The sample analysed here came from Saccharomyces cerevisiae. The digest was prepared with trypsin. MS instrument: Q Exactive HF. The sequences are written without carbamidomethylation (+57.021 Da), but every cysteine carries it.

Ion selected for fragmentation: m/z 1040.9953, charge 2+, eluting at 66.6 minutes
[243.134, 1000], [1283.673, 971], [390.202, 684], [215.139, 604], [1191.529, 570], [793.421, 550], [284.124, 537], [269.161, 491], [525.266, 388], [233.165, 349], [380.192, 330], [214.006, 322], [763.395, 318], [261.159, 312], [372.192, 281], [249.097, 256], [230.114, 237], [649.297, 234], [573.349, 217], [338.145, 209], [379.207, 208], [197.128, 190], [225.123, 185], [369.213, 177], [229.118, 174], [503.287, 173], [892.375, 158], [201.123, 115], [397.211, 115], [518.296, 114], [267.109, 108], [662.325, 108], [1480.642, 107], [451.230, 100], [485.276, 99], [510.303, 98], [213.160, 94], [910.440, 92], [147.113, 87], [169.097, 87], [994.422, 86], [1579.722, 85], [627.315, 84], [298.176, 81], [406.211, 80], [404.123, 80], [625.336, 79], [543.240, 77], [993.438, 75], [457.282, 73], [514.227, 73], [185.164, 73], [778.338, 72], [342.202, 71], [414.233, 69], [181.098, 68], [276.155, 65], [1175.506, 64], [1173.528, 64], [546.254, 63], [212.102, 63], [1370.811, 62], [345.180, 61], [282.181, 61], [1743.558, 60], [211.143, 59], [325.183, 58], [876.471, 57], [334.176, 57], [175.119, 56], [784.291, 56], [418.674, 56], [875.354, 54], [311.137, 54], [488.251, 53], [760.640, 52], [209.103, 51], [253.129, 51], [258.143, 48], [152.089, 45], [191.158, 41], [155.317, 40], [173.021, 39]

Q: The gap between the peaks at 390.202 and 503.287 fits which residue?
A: The step is 113.085; leucine or isoleucine (L/I) has residue mass 113.084 and matches it.

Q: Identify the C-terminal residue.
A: Residue: lysine (K).

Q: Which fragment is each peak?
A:
| m/z | ion |
|---|---|
| 147.11 | y1 |
| 406.21 | y3 |
| 649.30 | y5 |
| 778.34 | y6 |
| 892.38 | y7 |
| 993.44 | y8 |
| 1191.53 | y10 |
| 243.13 | b2 |
| 390.20 | b3 |
| 503.29 | b4 |
| 875.35 | y7-NH3 |
| 1173.53 | y10-H2O |
| 225.12 | b2-H2O |
| 372.19 | b3-H2O |
| 485.28 | b4-H2O |
| 215.14 | a2 |
| 404.12 | int(NEC) |
| 543.24 | int(PTTNE) |

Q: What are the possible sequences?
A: ELFIVSSNPTTNENECVK, firm

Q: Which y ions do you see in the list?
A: y1, y3, y5, y6, y7, y8 and y10.

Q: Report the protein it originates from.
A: Exportin-T (LOS1, P33418), residues 1035 to 1052.

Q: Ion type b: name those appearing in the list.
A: b2, b3 and b4.